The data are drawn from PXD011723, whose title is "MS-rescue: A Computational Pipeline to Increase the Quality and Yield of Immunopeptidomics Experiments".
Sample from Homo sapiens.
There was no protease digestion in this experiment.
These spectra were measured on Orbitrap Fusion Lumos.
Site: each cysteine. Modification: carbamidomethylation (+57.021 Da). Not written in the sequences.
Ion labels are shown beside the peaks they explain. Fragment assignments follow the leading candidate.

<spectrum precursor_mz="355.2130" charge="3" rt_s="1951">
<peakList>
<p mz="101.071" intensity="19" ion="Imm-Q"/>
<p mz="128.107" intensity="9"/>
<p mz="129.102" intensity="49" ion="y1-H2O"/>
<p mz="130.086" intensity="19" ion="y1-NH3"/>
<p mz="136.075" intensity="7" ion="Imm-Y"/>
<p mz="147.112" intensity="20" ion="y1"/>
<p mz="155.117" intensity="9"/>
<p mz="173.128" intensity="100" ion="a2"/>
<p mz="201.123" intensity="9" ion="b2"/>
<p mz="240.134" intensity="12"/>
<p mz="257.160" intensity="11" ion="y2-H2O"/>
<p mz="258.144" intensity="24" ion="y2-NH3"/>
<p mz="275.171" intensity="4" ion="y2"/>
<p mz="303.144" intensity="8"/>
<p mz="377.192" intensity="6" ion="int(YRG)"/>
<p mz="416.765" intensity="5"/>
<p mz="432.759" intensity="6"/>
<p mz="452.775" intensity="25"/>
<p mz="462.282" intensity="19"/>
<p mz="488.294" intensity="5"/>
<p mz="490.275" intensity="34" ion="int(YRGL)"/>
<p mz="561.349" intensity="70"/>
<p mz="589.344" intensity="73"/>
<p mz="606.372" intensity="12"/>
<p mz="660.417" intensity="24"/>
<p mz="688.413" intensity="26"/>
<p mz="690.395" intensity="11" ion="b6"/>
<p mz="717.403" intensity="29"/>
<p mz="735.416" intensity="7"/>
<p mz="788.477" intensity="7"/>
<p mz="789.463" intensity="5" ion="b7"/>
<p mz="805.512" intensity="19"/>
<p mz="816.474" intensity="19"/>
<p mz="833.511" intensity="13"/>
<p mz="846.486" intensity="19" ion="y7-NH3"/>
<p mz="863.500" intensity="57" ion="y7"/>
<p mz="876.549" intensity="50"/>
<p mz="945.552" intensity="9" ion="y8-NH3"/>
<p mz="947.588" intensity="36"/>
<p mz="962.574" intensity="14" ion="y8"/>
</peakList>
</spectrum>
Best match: TVYRGLVQK
Confidence in the match: almost certain, 99%
Mods: none
Molecular formula: C48H82N14O13
Monoisotopic mass: 1062.6186 Da
Explained intensity: 46%
Backbone bonds with an ion: 5 of 8
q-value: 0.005
From protein: Surfeit locus protein 2 (SURF2, Q15527)
Organism: Homo sapiens
Observed mass: 1062.617 Da